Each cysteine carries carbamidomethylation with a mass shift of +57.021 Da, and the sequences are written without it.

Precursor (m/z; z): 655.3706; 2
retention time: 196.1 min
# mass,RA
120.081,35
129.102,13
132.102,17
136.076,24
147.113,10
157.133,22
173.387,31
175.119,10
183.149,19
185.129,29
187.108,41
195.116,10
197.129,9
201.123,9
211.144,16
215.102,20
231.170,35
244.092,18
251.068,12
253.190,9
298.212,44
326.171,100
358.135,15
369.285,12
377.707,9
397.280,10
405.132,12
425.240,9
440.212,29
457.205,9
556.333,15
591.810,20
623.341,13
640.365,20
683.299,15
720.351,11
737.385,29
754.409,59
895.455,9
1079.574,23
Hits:
1. LALVNENPLDVL	99%
Molecular formula: C59H100N14O19
Monoisotopic mass: 1308.7289 Da
Precursor error: -1.7 ppm
Share of listed intensity explained: 59%
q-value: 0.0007
Measured neutral mass: 1308.727 Da
Order not fixed by the main ion series: L1-A2, N5-E6, P8-D10
Identified fragments:
y1: 132.102
y2: 231.170
y5: 556.333
b2: 185.129
b3: 298.212
b4: 397.280
b6: 640.365
b7: 754.409
b10: 1079.574
y8-H2O: 895.455
b6-NH3: 623.341
b7-NH3: 737.385
a2: 157.133
a4: 369.285
int. PLD: 326.171
int. NEN: 358.135
int. PLDV: 425.240
int. NPLD: 440.212
int. VNEN: 457.205

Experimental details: Sample conditions: organism: human gut microbiota; material: fecal microbes (stool). Protease: trypsin. The peptide ions were fragmented by HCD; the mass spectrometer was Orbitrap Fusion.